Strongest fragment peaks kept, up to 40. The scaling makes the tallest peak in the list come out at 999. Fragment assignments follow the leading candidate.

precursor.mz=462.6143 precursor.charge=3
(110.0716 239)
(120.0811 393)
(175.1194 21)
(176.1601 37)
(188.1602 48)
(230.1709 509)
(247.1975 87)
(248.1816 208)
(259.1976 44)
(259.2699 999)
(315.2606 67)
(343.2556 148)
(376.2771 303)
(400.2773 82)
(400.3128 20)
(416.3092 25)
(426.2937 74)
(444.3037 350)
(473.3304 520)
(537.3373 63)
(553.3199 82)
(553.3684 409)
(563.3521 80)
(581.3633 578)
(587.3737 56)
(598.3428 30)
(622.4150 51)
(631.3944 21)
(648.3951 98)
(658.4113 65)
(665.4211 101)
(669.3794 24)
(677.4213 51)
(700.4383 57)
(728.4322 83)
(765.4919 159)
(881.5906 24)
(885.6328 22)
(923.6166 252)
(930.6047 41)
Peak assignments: y1 (376.2771); y2 (473.3304); y3 (587.3737); y4 (658.4113); b1 (343.2556); b2 (444.3037); b3 (581.3633); b4 (728.4322); b2-H2O (426.2937); b3-H2O (563.3521); a1 (315.2606); a2 (416.3092); a3 (553.3684); a4 (700.4383); imm H (110.0716); imm F (120.0811); cleaved tag (230.1709)
Top hit: [+229.1629]-ITHFANPK[+229.1629]
Probability: 99%
Modified residues: a TMT 6/10/11-plex tag on the N-terminus and a TMT 6/10/11-plex tag on K8; Mass error: -1.6 ppm; Intensity explained: 61%; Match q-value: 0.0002

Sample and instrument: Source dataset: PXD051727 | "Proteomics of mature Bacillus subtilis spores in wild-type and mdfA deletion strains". The analysed material came from Bacillus subtilis PY79. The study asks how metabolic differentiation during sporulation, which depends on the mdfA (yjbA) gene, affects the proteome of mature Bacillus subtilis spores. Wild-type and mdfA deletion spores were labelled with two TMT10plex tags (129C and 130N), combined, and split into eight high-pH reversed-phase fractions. Experimental condition: strain: PY79; material: mature spores; extract: high pH reversed-phase peptide fraction; fraction: 7. The sample was digested using trypsin. Measurements were performed with Orbitrap Fusion as the instrument.